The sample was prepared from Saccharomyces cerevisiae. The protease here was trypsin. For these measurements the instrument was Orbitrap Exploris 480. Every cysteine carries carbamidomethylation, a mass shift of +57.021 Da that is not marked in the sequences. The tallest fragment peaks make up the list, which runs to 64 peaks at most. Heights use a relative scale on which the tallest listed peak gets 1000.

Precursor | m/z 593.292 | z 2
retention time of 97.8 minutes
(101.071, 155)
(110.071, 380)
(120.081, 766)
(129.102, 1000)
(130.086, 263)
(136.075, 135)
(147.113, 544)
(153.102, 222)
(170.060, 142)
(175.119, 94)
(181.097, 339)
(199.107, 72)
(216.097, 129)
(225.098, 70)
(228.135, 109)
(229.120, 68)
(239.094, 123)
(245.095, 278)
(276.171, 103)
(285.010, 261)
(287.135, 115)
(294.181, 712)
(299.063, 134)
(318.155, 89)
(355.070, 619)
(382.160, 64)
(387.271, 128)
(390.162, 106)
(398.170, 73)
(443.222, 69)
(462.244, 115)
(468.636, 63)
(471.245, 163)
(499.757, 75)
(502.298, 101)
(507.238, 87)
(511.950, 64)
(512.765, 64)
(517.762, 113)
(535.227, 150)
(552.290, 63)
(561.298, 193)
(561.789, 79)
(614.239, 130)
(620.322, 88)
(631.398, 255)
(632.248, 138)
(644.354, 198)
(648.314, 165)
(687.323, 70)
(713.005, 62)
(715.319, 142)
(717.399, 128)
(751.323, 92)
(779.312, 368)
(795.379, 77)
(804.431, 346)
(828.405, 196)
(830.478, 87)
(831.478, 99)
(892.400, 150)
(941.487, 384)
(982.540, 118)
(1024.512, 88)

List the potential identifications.
PM[Oxidation]HSYFIFK (probable, 95%)

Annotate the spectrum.
147.113 -> y1; 294.181 -> y2; 717.399 -> y5; 804.431 -> y6; 941.487 -> y7; 471.245 -> y7^2+; 245.095 -> b2; 632.248 -> b5; 779.312 -> b6; 390.162 -> b6^2+; 892.400 -> b7; 129.102 -> y1-H2O; 130.086 -> y1-NH3; 276.171 -> y2-H2O; 462.244 -> y7-H2O^2+; 181.097 -> b2-CH4SO; 318.155 -> b3-CH4SO; 614.239 -> b5-H2O; 715.319 -> b6-CH4SO; 828.405 -> b7-CH4SO; 751.323 -> a6; 225.098 -> internal-HS; 398.170 -> internal-SYF; 535.227 -> internal-HSYF; 110.071 -> Imm-H; 120.081 -> Imm-F; 136.075 -> Imm-Y

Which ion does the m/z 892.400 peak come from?
Ion: b7. m/z: 892.400. Corresponds to the first 7 residues (PMHSYFI), charge 1+.

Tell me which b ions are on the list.
b2, b5, b6 and b7.